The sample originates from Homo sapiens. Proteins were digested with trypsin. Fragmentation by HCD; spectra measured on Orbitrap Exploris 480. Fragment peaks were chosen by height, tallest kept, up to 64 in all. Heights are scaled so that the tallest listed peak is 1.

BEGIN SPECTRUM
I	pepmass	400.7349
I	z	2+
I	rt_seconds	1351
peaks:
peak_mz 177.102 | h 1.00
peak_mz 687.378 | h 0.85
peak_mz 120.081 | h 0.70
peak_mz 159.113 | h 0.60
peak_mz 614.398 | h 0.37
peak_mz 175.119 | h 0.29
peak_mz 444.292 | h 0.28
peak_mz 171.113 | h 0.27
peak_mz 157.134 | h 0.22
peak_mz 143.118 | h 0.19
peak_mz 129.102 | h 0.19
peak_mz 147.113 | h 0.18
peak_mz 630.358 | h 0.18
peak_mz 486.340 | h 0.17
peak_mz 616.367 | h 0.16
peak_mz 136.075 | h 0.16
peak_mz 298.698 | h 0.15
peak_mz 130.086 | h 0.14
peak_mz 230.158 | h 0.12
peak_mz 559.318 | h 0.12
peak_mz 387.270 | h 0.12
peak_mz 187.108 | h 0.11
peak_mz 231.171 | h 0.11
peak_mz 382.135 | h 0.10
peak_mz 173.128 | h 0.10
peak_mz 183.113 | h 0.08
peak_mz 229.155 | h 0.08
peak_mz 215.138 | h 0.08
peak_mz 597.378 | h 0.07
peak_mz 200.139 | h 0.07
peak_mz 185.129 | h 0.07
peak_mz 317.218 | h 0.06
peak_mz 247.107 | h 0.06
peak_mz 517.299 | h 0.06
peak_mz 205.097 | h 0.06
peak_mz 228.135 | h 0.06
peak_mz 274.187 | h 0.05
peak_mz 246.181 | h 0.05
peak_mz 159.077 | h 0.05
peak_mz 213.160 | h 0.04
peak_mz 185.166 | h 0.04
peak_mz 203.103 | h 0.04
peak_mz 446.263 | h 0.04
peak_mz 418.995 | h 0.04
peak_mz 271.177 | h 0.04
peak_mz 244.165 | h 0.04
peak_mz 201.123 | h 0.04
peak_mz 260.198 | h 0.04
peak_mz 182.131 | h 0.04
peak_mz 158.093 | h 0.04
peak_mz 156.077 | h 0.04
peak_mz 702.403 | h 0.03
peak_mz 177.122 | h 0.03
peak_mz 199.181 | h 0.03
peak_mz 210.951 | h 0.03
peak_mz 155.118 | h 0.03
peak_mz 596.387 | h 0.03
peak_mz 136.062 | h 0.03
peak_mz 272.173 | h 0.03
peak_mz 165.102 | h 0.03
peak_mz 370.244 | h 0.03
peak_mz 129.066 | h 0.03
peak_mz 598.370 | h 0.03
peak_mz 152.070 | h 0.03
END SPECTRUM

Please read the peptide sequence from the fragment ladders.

The neutral mass calculated from the precursor m/z 400.7349 and charge 2+ is 799.455 Da.

y series, reading in from the C-terminus, initial value water plus a proton (19.018):
y1 175.119: +156.101 = R
y3 387.270: +212.151 = perhaps L/I + V (order unknown)
y4 444.292: +57.022 = G
y5 559.318: +115.026 = D
y6 630.358: +71.040 = A
y7 687.378: +57.020 = G
From the final y ion to the full peptide (MH+): 113.08 = L/I

What the steps support is LGADG<212.151>R; they leave the rest open. L stands for leucine or isoleucine, which have the same mass.

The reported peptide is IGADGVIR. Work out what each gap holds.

212.151 = VI (calculated 212.152)
The peptide's calculated mass is 799.455 Da.

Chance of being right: 99%
Fragment annotation:
a2+	143.118
y1-NH3+	158.093
b2+	171.113
y1+	175.119
y2-NH3+	271.177
y3-NH3+	370.244
y3+	387.270
y4+	444.292
y5+	559.318
y6+	630.358
y7+	687.378